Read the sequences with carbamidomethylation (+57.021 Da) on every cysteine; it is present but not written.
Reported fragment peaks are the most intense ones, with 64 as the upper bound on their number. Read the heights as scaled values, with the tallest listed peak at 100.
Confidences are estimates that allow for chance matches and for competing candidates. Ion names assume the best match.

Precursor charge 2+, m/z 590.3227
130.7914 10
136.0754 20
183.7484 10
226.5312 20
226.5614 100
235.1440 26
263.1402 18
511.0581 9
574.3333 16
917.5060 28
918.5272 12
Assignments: 574.3333 y6; 917.5060 y9; 263.1402 b2; 235.1440 a2; 136.0754 imm. Y
Best hit: YVETIAVGATR (weak)
Neutral mass: 1178.631 Da

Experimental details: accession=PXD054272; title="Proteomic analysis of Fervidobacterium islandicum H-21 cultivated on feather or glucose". Species sampled: Fervidobacterium islandicum. Recorded for this sample: strain: H-21; genome: CP126499. Digest: trypsin. Tandem mass spectra were obtained on Orbitrap Exploris 480.